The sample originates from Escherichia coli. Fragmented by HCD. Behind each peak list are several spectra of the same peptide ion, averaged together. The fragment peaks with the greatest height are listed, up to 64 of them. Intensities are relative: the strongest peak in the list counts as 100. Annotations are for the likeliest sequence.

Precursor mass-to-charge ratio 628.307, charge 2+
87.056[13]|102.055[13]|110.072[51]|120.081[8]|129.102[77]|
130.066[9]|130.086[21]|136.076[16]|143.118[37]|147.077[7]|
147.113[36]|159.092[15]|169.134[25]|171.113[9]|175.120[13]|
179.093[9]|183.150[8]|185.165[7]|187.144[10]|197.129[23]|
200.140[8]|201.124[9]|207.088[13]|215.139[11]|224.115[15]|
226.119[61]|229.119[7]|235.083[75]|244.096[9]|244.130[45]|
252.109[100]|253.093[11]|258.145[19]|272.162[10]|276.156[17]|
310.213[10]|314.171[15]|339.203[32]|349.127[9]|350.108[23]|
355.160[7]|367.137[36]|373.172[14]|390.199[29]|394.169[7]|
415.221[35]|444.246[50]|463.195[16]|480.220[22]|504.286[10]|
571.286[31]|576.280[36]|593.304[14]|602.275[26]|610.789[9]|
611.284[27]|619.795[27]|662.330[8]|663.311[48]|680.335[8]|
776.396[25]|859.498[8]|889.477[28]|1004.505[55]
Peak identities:
147.113: y1 +K
276.156: y2 +E
390.199: y3 +N
576.280: y4 +W
663.311: y5 +S
776.396: y6 +L
889.477: y7 +L
1004.505: y8 +D
571.286: y9 2+ +H
252.109: b2 +NH
367.137: b3 +D
480.220: b4 +L
593.304: b5 +L
680.335: b6 +S
129.102: y1-H2O
130.086: y1-NH3
258.145: y2-H2O
373.172: y3-NH3
235.083: b2-NH3
349.127: b3-H2O
350.108: b3-NH3
463.195: b4-NH3
662.330: b6-H2O
87.056: a1
224.115: a2
619.795: p-NH3 2+
201.124: internal-LS
229.119: internal-DL
244.096: internal-NE
253.093: internal-HD
102.055: imm E
110.072: imm H
159.092: imm W
Leading candidate: NHDLLSWNEK, 0.99
Elemental formula: C55H82N16O18 | Intensity explained: 62% | Residues the ladder does not order: none